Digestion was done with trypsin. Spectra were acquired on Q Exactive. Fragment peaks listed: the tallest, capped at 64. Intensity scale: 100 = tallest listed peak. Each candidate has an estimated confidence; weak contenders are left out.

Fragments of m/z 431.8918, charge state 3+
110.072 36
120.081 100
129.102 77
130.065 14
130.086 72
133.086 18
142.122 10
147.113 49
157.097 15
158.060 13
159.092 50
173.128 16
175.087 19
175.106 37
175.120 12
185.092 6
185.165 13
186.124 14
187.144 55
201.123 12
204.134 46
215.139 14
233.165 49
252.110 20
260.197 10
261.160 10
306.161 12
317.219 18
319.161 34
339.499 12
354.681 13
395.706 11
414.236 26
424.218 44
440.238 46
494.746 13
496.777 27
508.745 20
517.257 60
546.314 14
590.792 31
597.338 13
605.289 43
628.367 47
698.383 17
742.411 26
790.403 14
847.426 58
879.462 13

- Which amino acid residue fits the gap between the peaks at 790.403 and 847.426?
  The interval measures 57.023 and matches glycine (G), residue mass 57.021.

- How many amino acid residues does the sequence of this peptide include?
  11 residues.

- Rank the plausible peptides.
  IFWGGKAETER, high

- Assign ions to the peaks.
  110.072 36 none
120.081 100 Imm-F
129.102 77 none
130.065 14 none
130.086 72 none
133.086 18 none
142.122 10 none
147.113 49 none
157.097 15 none
158.060 13 none
159.092 50 Imm-W
173.128 16 none
175.087 19 none
175.106 37 none
175.120 12 y1+
185.092 6 none
185.165 13 none
186.124 14 none
187.144 55 none
201.123 12 none
204.134 46 none
215.139 14 none
233.165 49 a2+
252.110 20 none
260.197 10 none
261.160 10 b2+
306.161 12 none
317.219 18 none
319.161 34 none
339.499 12 none
354.681 13 none
395.706 11 y7++
414.236 26 none
424.218 44 y8++
440.238 46 none
494.746 13 none
496.777 27 none
508.745 20 y9-NH3++
517.257 60 y9++
546.314 14 none
590.792 31 y10++
597.338 13 none
605.289 43 y5+
628.367 47 none
698.383 17 none
742.411 26 b7-H2O+
790.403 14 y7+
847.426 58 y8+
879.462 13 none

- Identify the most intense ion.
  The ion Imm-F gives the peak at m/z 120.081; it corresponds to the immonium ion of phenylalanine.